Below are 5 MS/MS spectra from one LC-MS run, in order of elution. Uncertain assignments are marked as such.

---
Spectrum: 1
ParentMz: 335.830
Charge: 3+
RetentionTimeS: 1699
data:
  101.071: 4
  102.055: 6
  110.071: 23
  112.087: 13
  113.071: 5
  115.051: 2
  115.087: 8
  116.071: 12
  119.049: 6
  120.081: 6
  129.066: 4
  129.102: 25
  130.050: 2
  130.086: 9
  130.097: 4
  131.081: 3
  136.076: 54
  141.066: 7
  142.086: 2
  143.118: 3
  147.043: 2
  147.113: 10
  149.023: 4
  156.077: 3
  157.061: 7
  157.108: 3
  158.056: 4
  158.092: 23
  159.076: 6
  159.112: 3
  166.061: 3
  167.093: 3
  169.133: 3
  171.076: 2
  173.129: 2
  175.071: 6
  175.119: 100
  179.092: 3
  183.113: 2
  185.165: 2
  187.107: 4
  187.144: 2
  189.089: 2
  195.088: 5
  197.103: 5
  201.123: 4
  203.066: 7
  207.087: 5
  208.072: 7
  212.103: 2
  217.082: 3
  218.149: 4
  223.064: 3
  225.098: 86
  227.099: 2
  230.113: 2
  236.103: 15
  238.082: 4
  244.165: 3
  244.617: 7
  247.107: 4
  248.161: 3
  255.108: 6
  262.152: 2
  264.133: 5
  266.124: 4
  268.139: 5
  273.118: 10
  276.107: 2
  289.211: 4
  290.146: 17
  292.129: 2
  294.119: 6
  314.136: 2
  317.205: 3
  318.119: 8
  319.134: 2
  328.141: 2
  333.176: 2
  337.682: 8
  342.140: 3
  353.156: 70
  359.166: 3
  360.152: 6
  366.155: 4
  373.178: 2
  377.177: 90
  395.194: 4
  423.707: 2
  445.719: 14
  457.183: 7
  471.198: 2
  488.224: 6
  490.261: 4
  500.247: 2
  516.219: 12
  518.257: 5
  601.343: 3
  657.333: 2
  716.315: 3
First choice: SHQYISDR (prob. 0.99)
Modified residues: none | Theoretical neutral mass: 1004.4676 Da | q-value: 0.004
Ions assigned:
mz,ion
101.071,imm Q
110.071,imm H
112.087,imm R-NH3
136.076,imm Y
157.108,y1-H2O
158.092,y1-NH3
173.129,IS-CO internal
175.071,SD-CO internal
175.119,y1
183.113,IS-H2O internal
197.103,a2
201.123,IS internal
203.066,SD internal
207.087,b2-H2O
225.098,b2
264.133,QY-CO internal
266.124,HQ internal
273.118,y2-NH3
290.146,y2
292.129,QY internal
353.156,b3
359.166,y3-H2O
360.152,y3-NH3
377.177,y3
488.224,a4
490.261,y4
516.219,b4

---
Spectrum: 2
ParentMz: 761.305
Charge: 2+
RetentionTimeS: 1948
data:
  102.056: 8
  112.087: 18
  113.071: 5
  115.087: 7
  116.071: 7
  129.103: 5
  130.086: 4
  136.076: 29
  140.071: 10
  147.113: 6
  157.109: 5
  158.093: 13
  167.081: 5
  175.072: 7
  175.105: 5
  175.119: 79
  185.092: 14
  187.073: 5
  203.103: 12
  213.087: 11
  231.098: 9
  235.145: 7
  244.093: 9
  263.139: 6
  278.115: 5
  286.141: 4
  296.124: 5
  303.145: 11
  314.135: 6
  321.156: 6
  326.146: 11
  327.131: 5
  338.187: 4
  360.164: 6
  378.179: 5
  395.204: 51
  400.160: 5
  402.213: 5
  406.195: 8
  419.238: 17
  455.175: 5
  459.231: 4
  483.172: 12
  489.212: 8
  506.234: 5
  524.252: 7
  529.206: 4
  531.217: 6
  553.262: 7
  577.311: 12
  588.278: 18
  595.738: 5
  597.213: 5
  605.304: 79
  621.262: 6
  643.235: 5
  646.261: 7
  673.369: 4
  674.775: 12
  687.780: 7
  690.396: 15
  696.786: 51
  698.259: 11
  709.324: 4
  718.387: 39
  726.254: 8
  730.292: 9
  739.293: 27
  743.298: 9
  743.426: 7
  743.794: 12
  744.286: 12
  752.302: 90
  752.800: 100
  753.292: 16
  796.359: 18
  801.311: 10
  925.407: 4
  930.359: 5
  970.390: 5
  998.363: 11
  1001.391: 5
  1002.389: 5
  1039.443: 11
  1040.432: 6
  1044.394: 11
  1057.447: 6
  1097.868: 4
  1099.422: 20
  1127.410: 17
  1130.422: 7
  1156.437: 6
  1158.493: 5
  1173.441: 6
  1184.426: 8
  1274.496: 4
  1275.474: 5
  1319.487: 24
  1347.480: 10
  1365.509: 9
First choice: ETTENESANEGYR plus a sodium ion in place of a proton (+21.982 Da), site not determined (prob. 0.90)
From protein: Photosystem II protein D1 (psbA, P83755)
Ions assigned:
mz,ion
102.056,a1
112.087,imm R-NH3
136.076,imm Y
157.109,y1-H2O
158.093,y1-NH3
175.119,y1
187.073,EG internal
203.103,a2
213.087,b2-H2O
231.098,b2
244.093,NE internal
314.135,b3-H2O
321.156,y2-NH3
338.187,y2
378.179,y3-NH3
395.204,y3
455.175,a4
483.172,b4
506.234,y4-H2O
524.252,y4
595.738,y10++
597.213,b5
621.262,y5-NH3
646.261,y11++
687.780,y12-H2O++
696.786,y12++
698.259,a6
709.324,y6
726.254,b6
752.302,p-H2O++
752.800,p-NH3++
796.359,y7
925.407,y8
998.363,b9
1039.443,y9
1099.422,a10
1127.410,b10
1156.437,a11
1173.441,y10-NH3
1184.426,b11
1274.496,y11-NH3
1347.480,b12

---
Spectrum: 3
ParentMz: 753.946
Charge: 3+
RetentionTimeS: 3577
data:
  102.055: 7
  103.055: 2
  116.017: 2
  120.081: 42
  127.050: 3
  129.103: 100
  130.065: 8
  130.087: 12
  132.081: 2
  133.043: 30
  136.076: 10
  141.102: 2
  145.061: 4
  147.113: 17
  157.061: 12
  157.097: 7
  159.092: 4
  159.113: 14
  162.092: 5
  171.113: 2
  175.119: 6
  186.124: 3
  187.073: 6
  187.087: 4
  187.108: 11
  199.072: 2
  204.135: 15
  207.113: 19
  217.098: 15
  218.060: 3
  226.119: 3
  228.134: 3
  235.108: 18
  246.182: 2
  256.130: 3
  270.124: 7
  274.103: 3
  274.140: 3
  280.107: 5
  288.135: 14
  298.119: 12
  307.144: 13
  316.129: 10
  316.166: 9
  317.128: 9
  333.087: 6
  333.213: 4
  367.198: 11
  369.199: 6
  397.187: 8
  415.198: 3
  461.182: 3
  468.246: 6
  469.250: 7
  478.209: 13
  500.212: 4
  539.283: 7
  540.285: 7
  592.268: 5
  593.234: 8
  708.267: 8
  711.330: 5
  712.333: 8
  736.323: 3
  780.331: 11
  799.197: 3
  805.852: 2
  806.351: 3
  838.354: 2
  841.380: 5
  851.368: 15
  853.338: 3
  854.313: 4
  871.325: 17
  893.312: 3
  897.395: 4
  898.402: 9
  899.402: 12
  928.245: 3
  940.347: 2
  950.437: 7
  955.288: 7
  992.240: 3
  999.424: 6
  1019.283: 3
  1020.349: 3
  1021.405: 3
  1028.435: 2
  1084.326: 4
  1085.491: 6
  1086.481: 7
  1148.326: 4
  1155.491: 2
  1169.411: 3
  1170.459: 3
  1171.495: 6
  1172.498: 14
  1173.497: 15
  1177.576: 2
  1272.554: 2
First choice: GVC[Carbamidomethyl]GDMDM[Oxidation]DEIKYDDGNC[Carbamidomethyl]K with a sodium ion in place of a proton (+21.982 Da) (unlocalised) (prob. 0.45) / GVC[Carbamidomethyl]GDM[Oxidation]DMDEIKYDDGNC[Carbamidomethyl]K with a sodium ion in place of a proton (+21.982 Da); the site is not settled (prob. 0.45)
Positional isomers that this scan does not fully resolve.
Ions assigned (best match):
mz,ion
102.055,imm E
129.103,a2
130.087,y1-NH3
133.043,imm C(cam)
136.076,imm Y
147.113,y1
157.097,b2
307.144,y2
317.128,b3
461.182,y4-NH3
478.209,y4
500.212,y8++
593.234,y5
708.267,y6
871.325,y7
955.288,b9-CH4SO
999.424,y8
1019.283,b9
1084.326,b10-CH4SO
1148.326,b10

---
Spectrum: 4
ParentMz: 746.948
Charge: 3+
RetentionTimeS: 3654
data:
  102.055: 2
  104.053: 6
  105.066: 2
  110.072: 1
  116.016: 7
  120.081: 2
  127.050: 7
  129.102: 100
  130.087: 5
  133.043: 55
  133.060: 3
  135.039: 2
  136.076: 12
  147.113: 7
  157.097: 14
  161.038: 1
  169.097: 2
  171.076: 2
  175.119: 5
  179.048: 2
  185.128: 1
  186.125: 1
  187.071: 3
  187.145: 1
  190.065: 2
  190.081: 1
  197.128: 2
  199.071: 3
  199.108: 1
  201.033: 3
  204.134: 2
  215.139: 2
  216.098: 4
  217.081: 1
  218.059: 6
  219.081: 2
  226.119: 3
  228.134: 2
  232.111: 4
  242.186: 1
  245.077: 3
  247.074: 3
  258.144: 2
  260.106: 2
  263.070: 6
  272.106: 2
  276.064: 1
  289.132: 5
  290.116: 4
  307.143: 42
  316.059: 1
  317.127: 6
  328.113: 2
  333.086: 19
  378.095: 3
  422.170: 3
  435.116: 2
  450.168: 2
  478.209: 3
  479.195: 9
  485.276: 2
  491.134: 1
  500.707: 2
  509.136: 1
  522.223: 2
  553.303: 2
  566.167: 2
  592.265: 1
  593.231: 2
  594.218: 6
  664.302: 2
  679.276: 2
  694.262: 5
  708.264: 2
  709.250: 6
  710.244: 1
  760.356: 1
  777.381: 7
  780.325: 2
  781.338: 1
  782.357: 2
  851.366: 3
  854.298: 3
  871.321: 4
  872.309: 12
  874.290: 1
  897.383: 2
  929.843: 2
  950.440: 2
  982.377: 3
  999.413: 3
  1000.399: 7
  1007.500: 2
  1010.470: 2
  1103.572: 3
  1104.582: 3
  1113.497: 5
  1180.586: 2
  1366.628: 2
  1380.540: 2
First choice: GVC[Carbamidomethyl]GDM[Oxidation]DMDEIKYDDGN[Deamidated]C[Carbamidomethyl]K (prob. 0.55) / GVC[Carbamidomethyl]GDMDM[Oxidation]DEIKYDDGN[Deamidated]C[Carbamidomethyl]K (prob. 0.45)
Positional isomers that this scan does not fully resolve.
Ions assigned (best match):
mz,ion
102.055,imm E
104.053,imm M
129.102,a2
130.087,y1-NH3
133.043,imm C(cam)
136.076,imm Y
147.113,y1
157.097,b2
190.065,C[Carbamidomethyl]G-CO internal
217.081,DE-CO internal
218.059,C[Carbamidomethyl]G internal
219.081,DM-CO internal
232.111,VC[Carbamidomethyl]-CO internal
242.186,IK internal
245.077,DE internal
247.074,DM internal
260.106,VC[Carbamidomethyl] internal
263.070,DM[Oxidation] internal
276.064,N[Deamidated]C[Carbamidomethyl] internal
289.132,a3
290.116,y2-NH3
307.143,y2
317.127,b3
333.086,C[Carbamidomethyl]GD internal
378.095,DM[Oxidation]D internal
422.170,y3
435.116,GDM[Oxidation]D internal
479.195,y4
500.707,y8++
509.136,DM[Oxidation]DM internal
594.218,y5
679.276,y11++
709.250,y6
854.298,y7-H2O
872.309,y7
982.377,y8-H2O
1000.399,y8
1113.497,y9

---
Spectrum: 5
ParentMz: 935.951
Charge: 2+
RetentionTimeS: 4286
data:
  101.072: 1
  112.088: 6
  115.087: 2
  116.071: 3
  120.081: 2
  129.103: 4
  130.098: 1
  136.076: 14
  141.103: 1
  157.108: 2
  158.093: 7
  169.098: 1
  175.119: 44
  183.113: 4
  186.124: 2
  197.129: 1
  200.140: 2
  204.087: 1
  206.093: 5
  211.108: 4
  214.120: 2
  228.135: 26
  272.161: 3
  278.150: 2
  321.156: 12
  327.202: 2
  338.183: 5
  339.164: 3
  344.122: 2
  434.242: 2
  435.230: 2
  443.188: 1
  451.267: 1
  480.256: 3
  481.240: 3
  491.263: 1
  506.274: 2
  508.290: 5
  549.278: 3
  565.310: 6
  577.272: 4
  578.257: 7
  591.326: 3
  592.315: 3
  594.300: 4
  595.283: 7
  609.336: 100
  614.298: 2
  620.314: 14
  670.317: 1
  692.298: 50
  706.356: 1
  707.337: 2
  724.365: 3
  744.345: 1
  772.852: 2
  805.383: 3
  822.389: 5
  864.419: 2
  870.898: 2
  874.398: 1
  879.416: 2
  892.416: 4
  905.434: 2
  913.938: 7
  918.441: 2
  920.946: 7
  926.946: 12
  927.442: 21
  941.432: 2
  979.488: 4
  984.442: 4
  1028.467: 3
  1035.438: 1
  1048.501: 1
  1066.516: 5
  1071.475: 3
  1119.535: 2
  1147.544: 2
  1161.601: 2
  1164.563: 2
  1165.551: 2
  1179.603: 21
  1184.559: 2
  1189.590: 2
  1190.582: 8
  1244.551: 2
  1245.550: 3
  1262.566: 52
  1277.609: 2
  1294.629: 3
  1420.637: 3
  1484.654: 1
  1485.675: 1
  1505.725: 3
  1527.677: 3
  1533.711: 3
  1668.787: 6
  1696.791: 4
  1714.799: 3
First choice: none found

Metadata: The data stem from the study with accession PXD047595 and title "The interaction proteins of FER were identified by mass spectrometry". Source organism: Arabidopsis thaliana. The sample: genotype: FER-GFP transgenic; treatment: FER-GFP pull-down. For digestion, trypsin was used. Instrument: Q Exactive Plus, HCD.